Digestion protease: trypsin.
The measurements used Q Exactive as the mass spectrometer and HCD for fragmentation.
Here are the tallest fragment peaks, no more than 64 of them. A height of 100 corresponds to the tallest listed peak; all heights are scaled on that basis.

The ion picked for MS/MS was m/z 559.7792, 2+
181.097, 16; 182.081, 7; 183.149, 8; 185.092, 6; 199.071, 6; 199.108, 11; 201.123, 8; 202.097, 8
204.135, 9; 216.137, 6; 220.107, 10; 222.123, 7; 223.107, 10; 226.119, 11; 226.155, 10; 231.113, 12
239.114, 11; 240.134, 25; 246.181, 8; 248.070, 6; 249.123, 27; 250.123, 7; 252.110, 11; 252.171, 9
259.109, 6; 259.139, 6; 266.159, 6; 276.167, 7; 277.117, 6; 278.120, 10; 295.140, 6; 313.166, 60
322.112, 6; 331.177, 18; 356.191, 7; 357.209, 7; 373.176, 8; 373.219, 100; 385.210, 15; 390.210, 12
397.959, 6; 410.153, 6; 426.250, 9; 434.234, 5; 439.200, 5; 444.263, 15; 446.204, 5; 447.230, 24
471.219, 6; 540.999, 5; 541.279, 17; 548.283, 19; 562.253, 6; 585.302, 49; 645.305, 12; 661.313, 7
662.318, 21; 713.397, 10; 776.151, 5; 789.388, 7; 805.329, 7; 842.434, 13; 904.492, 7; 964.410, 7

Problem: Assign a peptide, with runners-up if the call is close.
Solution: {"EFEKPDPTR": "99%"}

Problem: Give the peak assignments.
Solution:
a2: 249.123
b2-H2O: 259.109
y2-NH3: 259.139
y2: 276.167
b2: 277.117
y3-NH3: 356.191
y3: 373.219
y4-NH3: 471.219
y5: 585.302
y6: 713.397
y7: 842.434

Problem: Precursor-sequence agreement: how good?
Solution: The theoretical m/z is 559.7775, which gives an error of +3.1 ppm.

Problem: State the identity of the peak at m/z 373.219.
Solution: The signal at m/z 373.219 corresponds to y3, namely the last 3 residues (PTR), charge 1+.

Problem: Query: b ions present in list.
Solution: b2.